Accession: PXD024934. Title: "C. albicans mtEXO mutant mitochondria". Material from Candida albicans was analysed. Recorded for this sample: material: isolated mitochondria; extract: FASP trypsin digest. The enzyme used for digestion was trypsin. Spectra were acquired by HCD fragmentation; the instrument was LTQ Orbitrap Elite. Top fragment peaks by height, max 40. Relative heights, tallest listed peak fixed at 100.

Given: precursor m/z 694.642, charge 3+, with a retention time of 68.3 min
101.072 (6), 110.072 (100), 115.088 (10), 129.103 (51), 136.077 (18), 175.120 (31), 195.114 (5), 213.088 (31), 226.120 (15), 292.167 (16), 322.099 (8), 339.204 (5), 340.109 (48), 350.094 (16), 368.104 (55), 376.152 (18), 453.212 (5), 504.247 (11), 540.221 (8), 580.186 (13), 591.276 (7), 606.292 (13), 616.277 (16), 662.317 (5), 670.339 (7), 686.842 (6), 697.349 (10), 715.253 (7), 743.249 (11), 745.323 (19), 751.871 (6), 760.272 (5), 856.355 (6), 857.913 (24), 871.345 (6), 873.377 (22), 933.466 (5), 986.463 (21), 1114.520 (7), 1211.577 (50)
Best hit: C(pyrocam)SHPDYKPQLQEYYDR, 70%; else something else, 30%
What each peak is:
101.072 Imm-Q
110.072 Imm-H
136.077 Imm-Y
175.120 y1
213.088 int PD
226.120 int PQ
292.167 int YK
339.204 int PQL
340.109 a3
350.094 b3-H2O
368.104 b3
376.152 int PDY
453.212 y3
504.247 int PDYK
540.221 b9-NH3++
580.186 b5
606.292 y9++
616.277 y4
670.339 y10++
715.253 a6
743.249 b6
745.323 y5
751.871 y11++
856.355 y6-NH3
857.913 y13++
871.345 b7
873.377 y6
986.463 y7
1114.520 y8
1211.577 y9